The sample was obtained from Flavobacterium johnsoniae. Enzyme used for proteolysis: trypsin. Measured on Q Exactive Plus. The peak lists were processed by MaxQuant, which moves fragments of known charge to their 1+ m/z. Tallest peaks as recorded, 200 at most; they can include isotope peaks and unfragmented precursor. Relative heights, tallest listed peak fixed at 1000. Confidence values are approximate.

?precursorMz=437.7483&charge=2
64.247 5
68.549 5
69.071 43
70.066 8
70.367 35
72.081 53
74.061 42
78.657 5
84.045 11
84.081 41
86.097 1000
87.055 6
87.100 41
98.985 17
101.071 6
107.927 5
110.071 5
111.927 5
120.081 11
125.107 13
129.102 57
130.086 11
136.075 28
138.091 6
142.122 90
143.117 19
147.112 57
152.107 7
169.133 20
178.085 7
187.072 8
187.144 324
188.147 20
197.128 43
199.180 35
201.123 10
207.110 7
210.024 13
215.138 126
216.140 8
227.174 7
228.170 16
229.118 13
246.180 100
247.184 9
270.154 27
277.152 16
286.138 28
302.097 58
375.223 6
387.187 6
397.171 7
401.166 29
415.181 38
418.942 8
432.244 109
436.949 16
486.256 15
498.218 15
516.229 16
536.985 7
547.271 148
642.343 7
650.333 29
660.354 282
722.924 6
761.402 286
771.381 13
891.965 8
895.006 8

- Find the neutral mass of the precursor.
  The expression (m/z − 1.00728) × 2 evaluates to 873.482 Da.

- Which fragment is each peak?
  y1 = 147.112; y2 = 246.180; y3 = 375.223; y4 = 432.244; y5 = 547.271; y6 = 660.354; y7 = 761.402; b2 = 215.138; y1-18 = 129.102; y1-17 = 130.086; y2-18 = 228.170; y6-18 = 642.343; b2-18 = 197.128; a2 = 187.144; int. GE = 187.072; int. ID-28 = 201.123; int. ID = 229.118; int. IDG = 286.138; int. DGE = 302.097; int. TIDG = 387.187; int. DGEV = 401.166; int. IDGE = 415.181; imm(V) = 72.081; imm(T) = 74.061; imm(E-18) = 84.045; imm(K-17) = 84.081; imm(L/I) = 86.097; imm(L/I) 13C = 87.100; a2 13C = 188.147; b2 13C = 216.140; y2 13C = 247.184

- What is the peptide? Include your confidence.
  ITIDGEVK - high, 99%

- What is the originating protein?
  Protein involved in polysaccharide export, contains SLBB domain of the beta-grasp fold (SAMN05444388_103343, A0A1M5L632), residues 496 to 503.

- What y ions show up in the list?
  y1, y2, y3, y4, y5, y6 and y7.